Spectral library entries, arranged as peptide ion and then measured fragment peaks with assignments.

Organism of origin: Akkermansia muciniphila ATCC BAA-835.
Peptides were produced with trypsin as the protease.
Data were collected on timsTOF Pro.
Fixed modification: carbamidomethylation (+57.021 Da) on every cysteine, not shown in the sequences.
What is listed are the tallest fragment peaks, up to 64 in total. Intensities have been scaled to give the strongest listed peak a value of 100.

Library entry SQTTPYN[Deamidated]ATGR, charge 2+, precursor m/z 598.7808
m/z:216.097, rel:5, ion:b(2)
m/z:217.121, rel:2
m/z:228.098, rel:6
m/z:233.124, rel:2
m/z:272.176, rel:2
m/z:282.113, rel:2
m/z:299.130, rel:10, ion:b(3)-H2O
m/z:313.185, rel:3
m/z:317.136, rel:5
m/z:317.146, rel:8, ion:b(3)
m/z:317.175, rel:3
m/z:317.183, rel:2
m/z:333.184, rel:2, ion:y(3)
m/z:341.182, rel:10
m/z:354.174, rel:2
m/z:355.160, rel:4
m/z:365.142, rel:2
m/z:373.170, rel:2
m/z:374.164, rel:2
m/z:374.185, rel:2
m/z:382.173, rel:5
m/z:390.188, rel:8, ion:y(7) 2+
m/z:400.183, rel:26, ion:b(4)-H2O
m/z:401.171, rel:2
m/z:404.223, rel:9, ion:y(4)
m/z:418.192, rel:10, ion:b(4)
m/z:440.710, rel:5, ion:y(8) 2+
m/z:482.224, rel:2, ion:y(9)-H2O 2+
m/z:503.243, rel:2
m/z:505.753, rel:1
m/z:511.241, rel:1
m/z:519.247, rel:5, ion:y(5)
m/z:541.225, rel:5
m/z:546.259, rel:2, ion:y(10)-H2O 2+
m/z:546.751, rel:2, ion:y(10)-NH3 2+
m/z:548.235, rel:2, ion:int(PYN[Deamidated]AT)
m/z:566.748, rel:2
m/z:576.783, rel:3
m/z:580.748, rel:1
m/z:590.245, rel:2
m/z:612.364, rel:1
m/z:673.996, rel:1
m/z:689.299, rel:2
m/z:743.380, rel:4
m/z:747.026, rel:1
m/z:761.333, rel:4
m/z:779.315, rel:2
m/z:779.365, rel:100, ion:y(7)
m/z:780.076, rel:1
m/z:810.374, rel:2
m/z:828.360, rel:2
m/z:836.354, rel:1
m/z:857.395, rel:33
m/z:880.414, rel:30, ion:y(8)
m/z:945.450, rel:6
m/z:981.462, rel:39, ion:y(9)
m/z:1027.501, rel:3
m/z:1134.492, rel:9
m/z:1142.509, rel:4
m/z:1160.531, rel:21
m/z:1178.539, rel:28
m/z:1196.490, rel:6
m/z:1196.563, rel:36
m/z:1197.429, rel:3
ID confidence: 99%

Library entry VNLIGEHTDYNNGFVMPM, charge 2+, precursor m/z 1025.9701
m/z:203.100, rel:3
m/z:247.111, rel:79, ion:y(2)
m/z:248.106, rel:4
m/z:250.108, rel:3
m/z:312.140, rel:5
m/z:327.196, rel:4
m/z:327.206, rel:6, ion:b(3)
m/z:334.169, rel:2
m/z:342.219, rel:3
m/z:355.199, rel:3
m/z:378.152, rel:81, ion:y(3)
m/z:412.293, rel:3, ion:a(4)
m/z:418.199, rel:2
m/z:440.284, rel:6, ion:b(4)
m/z:477.211, rel:9, ion:y(4)
m/z:478.276, rel:3
m/z:479.210, rel:3
m/z:516.238, rel:3
m/z:549.247, rel:2
m/z:560.216, rel:3
m/z:590.752, rel:2
m/z:624.279, rel:9, ion:y(5)
m/z:626.352, rel:2, ion:b(6)
m/z:664.288, rel:3
m/z:664.795, rel:9
m/z:674.773, rel:3
m/z:701.841, rel:3
m/z:705.808, rel:5, ion:b(13)-NH3 2+
m/z:714.306, rel:3
m/z:720.819, rel:2
m/z:724.322, rel:5
m/z:724.340, rel:3
m/z:735.405, rel:3
m/z:751.859, rel:4
m/z:758.336, rel:4
m/z:763.399, rel:6, ion:b(7)
m/z:765.327, rel:2
m/z:773.331, rel:3
m/z:779.350, rel:26, ion:b(14)-NH3 2+
m/z:791.696, rel:3
m/z:793.848, rel:3
m/z:853.867, rel:3, ion:y(15)-H2O 2+
m/z:864.451, rel:4, ion:b(8)
m/z:876.927, rel:4
m/z:910.402, rel:3, ion:y(16)-H2O 2+
m/z:944.937, rel:3
m/z:951.441, rel:4, ion:b(17) 2+
m/z:1017.974, rel:6
m/z:1427.659, rel:40, ion:b(13)
m/z:1430.706, rel:3
m/z:1461.649, rel:14
m/z:1527.696, rel:10
m/z:1546.724, rel:53, ion:a(14)
m/z:1558.699, rel:20
m/z:1574.719, rel:40, ion:b(14)
m/z:1640.725, rel:7
m/z:1645.800, rel:7, ion:a(15)
m/z:1655.759, rel:28, ion:b(15)-H2O
m/z:1673.785, rel:100, ion:b(15)
m/z:1776.843, rel:14
m/z:1787.812, rel:13, ion:b(16)-NH3
m/z:1804.820, rel:57, ion:b(16)
m/z:2050.933, rel:74, ion:p
m/z:2053.013, rel:8
ID confidence: 99%